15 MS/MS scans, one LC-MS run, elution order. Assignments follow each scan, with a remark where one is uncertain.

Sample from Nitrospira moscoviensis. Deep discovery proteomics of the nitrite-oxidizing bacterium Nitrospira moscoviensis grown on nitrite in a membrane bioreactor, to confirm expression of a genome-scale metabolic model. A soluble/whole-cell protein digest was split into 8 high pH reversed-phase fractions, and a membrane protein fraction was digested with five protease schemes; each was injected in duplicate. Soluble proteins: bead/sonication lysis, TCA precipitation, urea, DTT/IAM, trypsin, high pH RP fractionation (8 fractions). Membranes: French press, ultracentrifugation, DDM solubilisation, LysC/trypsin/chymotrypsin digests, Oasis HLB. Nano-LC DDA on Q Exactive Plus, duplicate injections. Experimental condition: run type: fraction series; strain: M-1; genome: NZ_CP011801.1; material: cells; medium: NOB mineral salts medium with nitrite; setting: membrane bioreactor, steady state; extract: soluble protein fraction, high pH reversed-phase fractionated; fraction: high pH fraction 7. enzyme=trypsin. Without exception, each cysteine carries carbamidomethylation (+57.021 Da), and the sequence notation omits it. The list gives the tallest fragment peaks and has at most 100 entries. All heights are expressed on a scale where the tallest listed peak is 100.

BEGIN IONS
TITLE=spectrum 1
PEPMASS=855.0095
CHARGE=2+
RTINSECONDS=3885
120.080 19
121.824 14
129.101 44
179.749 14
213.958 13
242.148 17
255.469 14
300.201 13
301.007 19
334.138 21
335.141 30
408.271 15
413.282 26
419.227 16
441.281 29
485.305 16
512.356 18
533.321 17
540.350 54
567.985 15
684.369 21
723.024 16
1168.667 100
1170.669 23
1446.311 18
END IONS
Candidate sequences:
- KAGAIVPPTFGALGPAIK selected as M+1 (prob. 60%)
Explained peaks: [(120.08, "F immonium"), (129.10, "y1-H2O"), (242.15, "int(GAI)"), (441.28, "b5"), (485.31, "y5"), (512.36, "a6"), (540.35, "b6"), (1168.67, "y12")]

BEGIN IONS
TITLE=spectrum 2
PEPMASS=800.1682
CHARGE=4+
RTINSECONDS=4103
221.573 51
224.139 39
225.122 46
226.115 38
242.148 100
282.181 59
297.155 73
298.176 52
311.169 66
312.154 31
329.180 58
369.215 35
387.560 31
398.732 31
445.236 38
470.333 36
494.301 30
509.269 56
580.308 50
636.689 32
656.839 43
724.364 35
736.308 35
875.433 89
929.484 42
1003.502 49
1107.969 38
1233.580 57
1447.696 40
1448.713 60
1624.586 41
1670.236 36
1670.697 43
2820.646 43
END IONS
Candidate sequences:
- QLSPLALM(ox)EGGVKPQAITLTEQGTHAYQAK selected as M+1 (prob. 85%)
Matched intensity: 56%; Order taken from the database: Q1-L2, P4-I17, T18-L19, T20-E21, G23-H25, Y27-K30
Explained peaks: [(224.14, "b2-H2O"), (225.12, "b2-NH3"), (242.15, "b2"), (282.18, "int(PLA)"), (297.16, "int(PQA)"), (298.18, "int(LSP)"), (311.17, "b3-H2O"), (312.15, "b3-NH3"), (329.18, "b3"), (509.27, "y4"), (580.31, "y5"), (724.36, "y13²⁺"), (875.43, "y8"), (1003.50, "y9"), (1233.58, "y11"), (1447.70, "y13")]

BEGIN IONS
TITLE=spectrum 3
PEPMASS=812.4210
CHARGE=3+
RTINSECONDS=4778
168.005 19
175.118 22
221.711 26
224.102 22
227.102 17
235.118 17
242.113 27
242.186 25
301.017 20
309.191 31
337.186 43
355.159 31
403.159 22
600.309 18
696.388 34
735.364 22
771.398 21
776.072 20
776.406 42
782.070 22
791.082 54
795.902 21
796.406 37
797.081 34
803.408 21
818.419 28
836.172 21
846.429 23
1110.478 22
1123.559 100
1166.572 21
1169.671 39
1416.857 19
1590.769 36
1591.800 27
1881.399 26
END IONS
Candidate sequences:
- IKTWDVTPEQLPHALQELCR selected as M+1 (prob. 90%)
Matched intensity: 30%; Order taken from the database: I1-K2, T3-V6, P8-L11, P12-A14, L15-C19
Explained peaks: [(175.12, "y1"), (242.19, "b2"), (355.16, "int(PEQ)"), (403.16, "int(TWD)"), (795.90, "y13²⁺"), (796.41, "y13²⁺ M+1"), (818.42, "y6"), (846.43, "y14²⁺"), (1123.56, "y9")]

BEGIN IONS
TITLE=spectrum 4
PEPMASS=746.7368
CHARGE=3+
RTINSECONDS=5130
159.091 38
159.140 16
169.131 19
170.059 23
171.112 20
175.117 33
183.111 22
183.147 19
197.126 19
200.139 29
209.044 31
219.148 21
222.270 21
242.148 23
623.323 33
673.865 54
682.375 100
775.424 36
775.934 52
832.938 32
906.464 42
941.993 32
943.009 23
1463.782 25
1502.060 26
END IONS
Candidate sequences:
- LGLAAFDSVPPLPSERFPAPR selected as M+1 (prob. 90%)
Matched intensity: 52%; Order taken from the database: L1-G2, L3-A4, S8-V9, P10-P20
Explained peaks: [(169.13, "int(VP-CO)"), (171.11, "b2"), (175.12, "y1"), (197.13, "int(VP)"), (242.15, "int(GLA)"), (673.87, "y12-NH3²⁺"), (682.38, "y12²⁺"), (775.42, "y14²⁺"), (832.94, "y15²⁺"), (906.46, "y16²⁺"), (941.99, "y17²⁺")]

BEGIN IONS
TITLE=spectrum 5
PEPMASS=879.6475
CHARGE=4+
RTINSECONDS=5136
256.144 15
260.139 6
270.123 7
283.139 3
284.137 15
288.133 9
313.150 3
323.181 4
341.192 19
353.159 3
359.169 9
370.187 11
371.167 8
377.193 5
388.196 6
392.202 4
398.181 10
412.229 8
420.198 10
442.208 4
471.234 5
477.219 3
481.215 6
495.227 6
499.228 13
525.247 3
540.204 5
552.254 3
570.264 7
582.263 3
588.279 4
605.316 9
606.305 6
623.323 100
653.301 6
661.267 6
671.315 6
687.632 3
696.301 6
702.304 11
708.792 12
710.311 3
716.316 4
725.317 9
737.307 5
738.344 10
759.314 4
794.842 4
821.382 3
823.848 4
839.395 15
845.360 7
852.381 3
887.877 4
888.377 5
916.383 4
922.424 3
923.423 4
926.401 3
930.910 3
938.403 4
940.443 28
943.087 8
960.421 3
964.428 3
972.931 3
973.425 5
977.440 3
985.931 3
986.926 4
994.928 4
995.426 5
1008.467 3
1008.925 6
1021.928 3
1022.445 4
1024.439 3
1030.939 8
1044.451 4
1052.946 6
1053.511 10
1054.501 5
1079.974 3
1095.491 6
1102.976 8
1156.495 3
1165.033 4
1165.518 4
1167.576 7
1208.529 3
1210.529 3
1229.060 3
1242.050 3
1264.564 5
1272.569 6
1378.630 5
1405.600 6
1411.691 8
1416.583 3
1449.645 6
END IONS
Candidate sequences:
- AGTWTATPWSGAGLAVHTGEDPFNITTDPNAHGK with a calcium ion in place of two protons (+37.947 Da); the site is not settled (prob. 45%)
- AGTWTATPWSGAGIAVHTGEDPFNITTDPNAHGK with a calcium ion in place of two protons (+37.947 Da) (unlocalised) (prob. 45%)
Explained peaks for the first candidate: [(256.14, "int(PW-CO)"), (260.14, "int(TW-CO)"), (270.12, "int(TW-H2O)"), (283.14, "int(PNA)"), (284.14, "int(PW)"), (288.13, "int(TW)"), (323.18, "y3-H2O"), (341.19, "y3"), (353.16, "int(PWS-H2O)"), (359.17, "int(WTA)"), (371.17, "int(PWS)"), (398.18, "b4-H2O"), (412.23, "y4"), (420.20, "y8²⁺"), (471.23, "y13³⁺"), (477.22, "int(PNAHG)"), (499.23, "b5-H2O"), (570.26, "b6-H2O"), (588.28, "b6"), (606.31, "y6-NH3"), (623.32, "y6"), (671.32, "b7-H2O"), (738.34, "y7"), (821.38, "y8-H2O"), (839.40, "y8"), (922.42, "y9-H2O"), (923.42, "y9-NH3"), (926.40, "y17²⁺"), (940.44, "y9"), (943.09, "y27³⁺"), (985.93, "y18-H2O²⁺"), (994.93, "y18²⁺"), (995.43, "b20²⁺"), (1044.45, "y19²⁺"), (1052.95, "b21²⁺"), (1053.51, "y10"), (1079.97, "y20²⁺"), (1156.50, "y22-NH3²⁺"), (1165.03, "y22²⁺"), (1167.58, "y11"), (1229.06, "y24²⁺"), (1272.57, "y25²⁺"), (1405.60, "y27-NH3²⁺"), (1411.69, "y13")]

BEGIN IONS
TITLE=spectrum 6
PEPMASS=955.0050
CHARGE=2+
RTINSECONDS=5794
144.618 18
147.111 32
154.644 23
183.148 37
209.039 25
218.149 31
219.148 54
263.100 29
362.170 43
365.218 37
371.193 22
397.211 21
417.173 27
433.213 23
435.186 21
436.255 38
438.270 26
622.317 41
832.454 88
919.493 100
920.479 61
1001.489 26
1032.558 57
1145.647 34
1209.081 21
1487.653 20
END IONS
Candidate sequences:
- VFDATTGALLSPIGEAFAK selected as M+1 (prob. 99%)
Matched intensity: 68%; Order taken from the database: V1-D3, T5-A8, P12-I13, G14-E15
Explained peaks: [(147.11, "y1"), (218.15, "y2"), (219.15, "a2"), (263.10, "int(FD)"), (362.17, "b3"), (365.22, "y3"), (371.19, "int(IGEA)"), (433.21, "b4"), (435.19, "int(FDAT)"), (436.26, "y4"), (622.32, "y6"), (832.45, "y8"), (919.49, "y9"), (1032.56, "y10"), (1145.65, "y11")]

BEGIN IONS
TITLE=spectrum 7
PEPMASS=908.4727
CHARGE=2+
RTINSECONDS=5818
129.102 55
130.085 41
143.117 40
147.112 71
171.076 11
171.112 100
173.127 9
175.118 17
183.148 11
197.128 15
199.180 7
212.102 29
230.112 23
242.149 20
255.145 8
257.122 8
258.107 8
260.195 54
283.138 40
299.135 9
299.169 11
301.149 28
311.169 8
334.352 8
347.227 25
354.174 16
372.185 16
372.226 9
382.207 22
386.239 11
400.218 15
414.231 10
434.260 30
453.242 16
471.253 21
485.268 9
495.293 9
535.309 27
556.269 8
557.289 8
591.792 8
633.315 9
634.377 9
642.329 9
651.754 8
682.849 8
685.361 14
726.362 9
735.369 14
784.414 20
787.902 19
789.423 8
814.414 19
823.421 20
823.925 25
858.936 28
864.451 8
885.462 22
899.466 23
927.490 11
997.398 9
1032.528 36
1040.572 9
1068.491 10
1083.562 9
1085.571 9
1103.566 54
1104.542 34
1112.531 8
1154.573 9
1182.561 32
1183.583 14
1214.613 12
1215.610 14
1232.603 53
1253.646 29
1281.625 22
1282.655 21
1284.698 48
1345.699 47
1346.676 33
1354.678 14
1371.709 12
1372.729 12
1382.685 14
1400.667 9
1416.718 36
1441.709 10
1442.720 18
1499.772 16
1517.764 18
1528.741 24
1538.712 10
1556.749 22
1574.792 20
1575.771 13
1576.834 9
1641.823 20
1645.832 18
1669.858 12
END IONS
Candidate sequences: none found

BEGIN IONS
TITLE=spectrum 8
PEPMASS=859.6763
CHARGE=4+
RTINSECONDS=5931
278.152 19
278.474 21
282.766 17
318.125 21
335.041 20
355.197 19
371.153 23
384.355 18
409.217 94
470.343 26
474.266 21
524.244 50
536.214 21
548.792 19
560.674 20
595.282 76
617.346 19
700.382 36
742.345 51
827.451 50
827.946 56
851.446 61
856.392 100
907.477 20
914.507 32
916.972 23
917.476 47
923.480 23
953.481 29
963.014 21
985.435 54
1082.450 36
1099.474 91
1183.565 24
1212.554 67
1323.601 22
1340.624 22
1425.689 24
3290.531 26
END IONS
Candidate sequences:
- IASETGGSAGLQQAVTHLTTAVQLNENFADAYR selected as M+2 (prob. 85%)
Matched intensity: 52%; Order taken from the database: I1-V22, A31-R33
Explained peaks: [(318.13, "int(SET)"), (409.22, "y3"), (524.24, "y4"), (595.28, "y5"), (742.35, "y6"), (856.39, "y7"), (953.48, "b20-H2O²⁺"), (985.44, "y8"), (1082.45, "y9-NH3"), (1099.47, "y9"), (1183.57, "b13-NH3"), (1212.55, "y10"), (1323.60, "y11-NH3"), (1340.62, "y11")]

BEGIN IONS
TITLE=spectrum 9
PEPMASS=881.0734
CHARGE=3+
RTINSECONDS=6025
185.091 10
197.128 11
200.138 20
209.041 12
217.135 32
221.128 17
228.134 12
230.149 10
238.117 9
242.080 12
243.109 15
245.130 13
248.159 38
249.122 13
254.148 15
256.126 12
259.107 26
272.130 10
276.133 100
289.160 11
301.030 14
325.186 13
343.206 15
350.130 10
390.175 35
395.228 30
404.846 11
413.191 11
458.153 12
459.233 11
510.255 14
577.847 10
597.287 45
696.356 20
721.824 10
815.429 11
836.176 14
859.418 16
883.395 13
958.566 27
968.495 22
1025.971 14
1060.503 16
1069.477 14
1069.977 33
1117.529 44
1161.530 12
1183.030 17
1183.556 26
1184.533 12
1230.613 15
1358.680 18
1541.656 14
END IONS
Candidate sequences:
- FQNLSGIDFDRWGNMYVSDFTK selected as M+1 (prob. 99%)
Matched intensity: 56%; Order taken from the database: F1-Q2, G6-D8, F9-W12, G13-M15, T21-K22
Explained peaks: [(200.14, "int(NL-CO)"), (221.13, "int(FT-CO)"), (228.13, "int(NL)"), (230.15, "y2-H2O"), (243.11, "int(QN)"), (248.16, "y2"), (249.12, "int(FT)"), (259.11, "b2-NH3"), (276.13, "b2"), (390.18, "b3"), (395.23, "y3"), (510.26, "y4"), (597.29, "y5"), (696.36, "y6"), (859.42, "y7"), (883.40, "y14²⁺"), (1025.97, "y17²⁺"), (1069.48, "y18²⁺"), (1069.98, "y18²⁺ M+1"), (1117.53, "y19-NH3²⁺"), (1161.53, "y10"), (1183.03, "y20²⁺")]

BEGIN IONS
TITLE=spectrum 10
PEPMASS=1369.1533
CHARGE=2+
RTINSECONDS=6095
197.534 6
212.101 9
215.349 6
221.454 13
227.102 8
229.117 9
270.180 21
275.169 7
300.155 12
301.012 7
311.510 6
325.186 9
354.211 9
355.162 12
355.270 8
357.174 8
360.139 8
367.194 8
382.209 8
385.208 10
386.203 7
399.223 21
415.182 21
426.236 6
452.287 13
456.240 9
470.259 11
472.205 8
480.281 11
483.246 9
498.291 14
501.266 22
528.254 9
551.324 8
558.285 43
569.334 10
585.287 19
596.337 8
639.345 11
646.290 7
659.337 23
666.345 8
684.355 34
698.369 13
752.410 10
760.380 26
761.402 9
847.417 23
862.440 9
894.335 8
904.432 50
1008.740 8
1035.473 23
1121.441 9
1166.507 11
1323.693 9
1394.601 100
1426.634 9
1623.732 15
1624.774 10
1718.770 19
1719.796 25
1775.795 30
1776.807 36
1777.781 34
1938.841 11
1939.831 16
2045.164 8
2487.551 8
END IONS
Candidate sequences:
- VGLLDADLYGPNIPMMMGSTTGPEQK selected as M+2 (prob. 98%)
Matched intensity: 66%; Order taken from the database: V1-L3, L4-D5, P11-I13, P14-M15, P23-E24, Q25-K26
Explained peaks: [(212.10, "int(PN)"), (227.10, "int(PE)"), (229.12, "int(LD)"), (270.18, "b3"), (275.17, "y2"), (300.16, "int(LDA)"), (325.19, "int(PNI)"), (355.16, "int(PEQ)"), (357.17, "int(TTGP)"), (360.14, "int(PMM)"), (382.21, "int(GPNI)"), (386.20, "y3-H2O"), (399.22, "int(GLLD)"), (415.18, "int(LDAD)"), (480.28, "b5-H2O"), (498.29, "b5"), (501.27, "y4"), (551.32, "b6-H2O"), (558.29, "y5"), (569.33, "b6"), (659.34, "y6"), (666.35, "b7-H2O"), (684.36, "b7"), (760.38, "y7"), (847.42, "y8"), (904.43, "y9"), (1035.47, "y10"), (1166.51, "y11"), (1323.69, "b13-H2O"), (1394.60, "y13"), (1718.77, "y16"), (1775.80, "y17"), (1776.81, "y17 M+1"), (1938.84, "y18"), (1939.83, "y18 M+1")]

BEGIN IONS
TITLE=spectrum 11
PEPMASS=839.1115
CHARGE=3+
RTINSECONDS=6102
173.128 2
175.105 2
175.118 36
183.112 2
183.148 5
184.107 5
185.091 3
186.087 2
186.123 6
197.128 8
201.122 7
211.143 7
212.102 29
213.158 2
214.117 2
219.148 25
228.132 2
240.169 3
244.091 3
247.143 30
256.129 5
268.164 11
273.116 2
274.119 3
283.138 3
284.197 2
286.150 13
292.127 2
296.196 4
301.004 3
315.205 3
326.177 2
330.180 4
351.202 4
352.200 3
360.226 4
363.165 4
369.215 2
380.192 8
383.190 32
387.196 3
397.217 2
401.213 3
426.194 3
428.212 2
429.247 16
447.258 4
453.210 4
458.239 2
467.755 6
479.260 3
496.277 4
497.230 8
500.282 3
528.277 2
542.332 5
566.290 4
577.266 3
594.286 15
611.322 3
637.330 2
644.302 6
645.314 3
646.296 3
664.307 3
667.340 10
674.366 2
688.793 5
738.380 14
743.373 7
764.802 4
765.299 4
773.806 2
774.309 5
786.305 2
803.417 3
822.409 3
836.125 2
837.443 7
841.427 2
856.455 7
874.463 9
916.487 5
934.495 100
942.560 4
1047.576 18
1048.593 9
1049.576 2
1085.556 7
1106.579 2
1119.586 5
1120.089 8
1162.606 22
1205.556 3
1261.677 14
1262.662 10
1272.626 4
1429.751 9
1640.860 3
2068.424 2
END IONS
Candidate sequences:
- FVISIADGAPNPAVDLPVATLYDR selected as M+1 (prob. 99%)
Matched intensity: 70%; Order taken from the database: F1-V2, I5-G8, P10-N11, P12-A13, Y22-D23
Explained peaks: [(173.13, "int(IS-CO)"), (175.12, "y1"), (183.11, "int(IS-H2O)"), (183.15, "int(LP-CO)"), (184.11, "int(PN-CO)"), (197.13, "int(PV)"), (201.12, "int(IS)"), (211.14, "int(LP)"), (212.10, "int(PN)"), (213.16, "int(VI)"), (219.15, "a2"), (244.09, "int(ADG)"), (247.14, "b2"), (268.16, "int(PAV)"), (273.12, "y2-NH3"), (283.14, "int(APN)"), (360.23, "b3"), (380.19, "int(APNP)"), (383.19, "int(PAVD)"), (429.25, "b4-H2O"), (447.26, "b4"), (453.21, "y3"), (467.76, "y8²⁺"), (479.26, "int(PNPAV)"), (496.28, "int(PAVDL)"), (542.33, "b5-H2O"), (566.29, "y4"), (594.29, "int(PNPAVD)"), (667.34, "y5"), (738.38, "y6"), (803.42, "b8"), (837.44, "y7"), (856.46, "y16²⁺"), (874.46, "b9"), (916.49, "y8-H2O"), (934.50, "y8"), (1047.58, "y9"), (1085.56, "b11"), (1162.61, "y10"), (1261.68, "y11"), (1429.75, "y13"), (1640.86, "y15")]

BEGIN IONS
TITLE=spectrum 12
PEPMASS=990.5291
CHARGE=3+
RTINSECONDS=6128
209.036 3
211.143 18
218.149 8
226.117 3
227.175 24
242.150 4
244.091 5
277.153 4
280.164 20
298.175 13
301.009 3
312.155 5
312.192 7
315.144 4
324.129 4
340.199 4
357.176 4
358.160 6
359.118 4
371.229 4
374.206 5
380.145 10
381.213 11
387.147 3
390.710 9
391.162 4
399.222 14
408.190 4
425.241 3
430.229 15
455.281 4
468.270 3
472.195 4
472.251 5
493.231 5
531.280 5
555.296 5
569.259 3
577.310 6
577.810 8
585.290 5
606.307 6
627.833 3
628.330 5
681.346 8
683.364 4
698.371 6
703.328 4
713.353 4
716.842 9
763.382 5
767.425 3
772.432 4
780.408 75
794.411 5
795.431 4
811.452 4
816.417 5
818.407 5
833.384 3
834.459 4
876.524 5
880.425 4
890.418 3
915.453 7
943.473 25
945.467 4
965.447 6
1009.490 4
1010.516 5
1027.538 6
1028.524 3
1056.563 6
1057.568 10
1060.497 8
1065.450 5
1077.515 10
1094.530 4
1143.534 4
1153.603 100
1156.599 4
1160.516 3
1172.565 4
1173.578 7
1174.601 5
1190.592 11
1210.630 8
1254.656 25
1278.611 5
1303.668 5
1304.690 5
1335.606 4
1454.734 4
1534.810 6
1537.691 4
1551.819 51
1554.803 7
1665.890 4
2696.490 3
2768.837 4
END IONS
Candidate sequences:
- LLLDENLSEYLLPSITPLYPQSGHVR selected as M+2 (prob. 99%)
Matched intensity: 66%; Order taken from the database: L3-D4, E5-N6, S8-E9, P13-I15, G23-R26
Explained peaks: [(211.14, "int(LP)"), (226.12, "int(PQ)"), (227.18, "b2"), (244.09, "int(EN)"), (277.15, "int(YL)"), (280.16, "int(LPS-H2O)"), (298.18, "int(LPS)"), (312.19, "int(ITP)"), (357.18, "int(ENL)"), (358.16, "int(LDE)"), (359.12, "int(DEN)"), (374.21, "int(PLY)"), (380.15, "int(SEY)"), (390.71, "y7²⁺"), (399.22, "int(PSIT)"), (455.28, "b4"), (468.27, "y4"), (493.23, "int(LSEY)"), (555.30, "y5"), (577.31, "y10²⁺"), (577.81, "y10²⁺ M+1"), (627.83, "y11²⁺"), (628.33, "y11²⁺ M+1"), (681.35, "b6-NH3"), (683.36, "y6"), (698.37, "b6"), (763.38, "y7-NH3"), (767.43, "y14-H2O²⁺"), (780.41, "y7"), (811.45, "b7"), (943.47, "y8"), (1010.52, "b9-NH3"), (1027.54, "b9"), (1056.56, "y9"), (1057.57, "y9 M+1"), (1153.60, "y10"), (1172.57, "b10-H2O"), (1173.58, "b10-NH3"), (1190.59, "b10"), (1254.66, "y11"), (1303.67, "b11"), (1534.81, "y14-NH3"), (1551.82, "y14")]

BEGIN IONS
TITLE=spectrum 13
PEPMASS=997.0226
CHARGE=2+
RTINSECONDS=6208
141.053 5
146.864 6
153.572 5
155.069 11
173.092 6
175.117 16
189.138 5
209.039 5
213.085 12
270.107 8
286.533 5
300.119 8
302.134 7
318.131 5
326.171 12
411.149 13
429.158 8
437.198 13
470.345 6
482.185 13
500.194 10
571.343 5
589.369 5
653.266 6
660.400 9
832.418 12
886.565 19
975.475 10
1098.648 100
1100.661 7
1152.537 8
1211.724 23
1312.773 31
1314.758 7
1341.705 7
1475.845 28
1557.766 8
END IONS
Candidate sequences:
- ETDTAYTLPDIIALSLTR (prob. 90%)
Precursor error: -5.5 ppm; Matched intensity: 65%; Order taken from the database: E1-A5, P9-D10, L14-T17
Explained peaks: [(173.09, "int(TA)"), (175.12, "y1"), (213.09, "b2-H2O"), (318.13, "a3"), (326.17, "int(LPD)"), (429.16, "b4-H2O"), (437.20, "int(TAYT)"), (500.19, "b5-H2O"), (571.34, "y5-H2O"), (589.37, "y5"), (660.40, "y6"), (886.57, "y8"), (1098.65, "y10"), (1211.72, "y11"), (1312.77, "y12"), (1475.85, "y13")]

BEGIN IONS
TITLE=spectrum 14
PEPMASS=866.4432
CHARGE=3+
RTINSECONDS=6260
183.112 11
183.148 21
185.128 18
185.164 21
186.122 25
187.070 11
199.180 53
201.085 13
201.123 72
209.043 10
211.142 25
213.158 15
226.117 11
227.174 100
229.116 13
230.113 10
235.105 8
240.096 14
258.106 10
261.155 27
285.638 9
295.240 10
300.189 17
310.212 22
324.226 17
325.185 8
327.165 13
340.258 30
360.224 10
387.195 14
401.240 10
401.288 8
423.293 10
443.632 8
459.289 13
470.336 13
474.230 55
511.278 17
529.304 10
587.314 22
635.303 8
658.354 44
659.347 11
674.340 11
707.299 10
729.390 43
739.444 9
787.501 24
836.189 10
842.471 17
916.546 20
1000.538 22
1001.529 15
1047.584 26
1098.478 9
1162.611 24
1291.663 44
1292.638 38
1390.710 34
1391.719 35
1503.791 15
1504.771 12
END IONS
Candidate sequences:
- SLVTQPILYGFDFDGTLAALSPDR selected as M+1 (prob. 99%)
Matched intensity: 31%; Order taken from the database: S1-L2, P6-I7, L8-D14, G15-T16, P22-R24
Explained peaks: [(183.11, "b2-H2O"), (201.12, "b2"), (300.19, "b3"), (324.23, "int(PIL)"), (327.17, "int(TQP)"), (387.20, "y3"), (401.24, "b4"), (474.23, "y4"), (511.28, "b5-H2O"), (529.30, "b5"), (587.31, "y5"), (658.35, "y6"), (729.39, "y7"), (739.44, "b7"), (842.47, "y8"), (1000.54, "y10")]

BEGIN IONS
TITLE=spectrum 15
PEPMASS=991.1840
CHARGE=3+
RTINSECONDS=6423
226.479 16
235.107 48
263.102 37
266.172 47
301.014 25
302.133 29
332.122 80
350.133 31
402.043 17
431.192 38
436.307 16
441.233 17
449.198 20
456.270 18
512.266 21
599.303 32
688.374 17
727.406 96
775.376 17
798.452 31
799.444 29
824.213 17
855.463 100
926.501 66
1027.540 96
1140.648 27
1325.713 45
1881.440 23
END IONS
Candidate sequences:
- DFSVDVSPETLAVTALGQLTAGAPVNLER selected as M+1 (prob. 90%)
Matched intensity: 69%; Order taken from the database: D1-F2, D5-L16, G17-L19, G22-A23, P24-R29
Explained peaks: [(235.11, "a2"), (263.10, "b2"), (302.13, "int(SVD)"), (332.12, "b3-H2O"), (350.13, "b3"), (431.19, "b4-H2O"), (441.23, "int(PETL)"), (449.20, "b4"), (512.27, "int(PETLA)"), (727.41, "y6"), (855.46, "y8"), (926.50, "y9"), (1027.54, "y10"), (1325.71, "y13")]